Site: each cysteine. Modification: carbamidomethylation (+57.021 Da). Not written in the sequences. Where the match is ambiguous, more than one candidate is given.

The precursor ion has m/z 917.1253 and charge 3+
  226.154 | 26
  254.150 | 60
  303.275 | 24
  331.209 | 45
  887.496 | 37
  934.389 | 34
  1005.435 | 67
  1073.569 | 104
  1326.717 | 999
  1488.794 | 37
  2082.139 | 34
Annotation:
331.21	y3 +GVR
887.50	y8
1073.57	y9 +W
1326.72	y12 +PGV
934.39	b9
1005.44	b10 +A
254.15	internal-PGV
Best hit: QQDGTFAADAAFSLPGVWSIQVEGVR (confidence 0.60)

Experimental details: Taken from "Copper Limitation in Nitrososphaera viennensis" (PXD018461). Sample: Nitrososphaera viennensis EN76. Sample conditions: strain: EN76; material: cells; treatment: copper limitation (TETA chelator); time: 13 days; extract: TRIzol protein extract. Enzyme used for proteolysis: trypsin. Acquisition was done on Q Exactive Plus. Charge deconvolution was applied to those fragments whose charge was readable.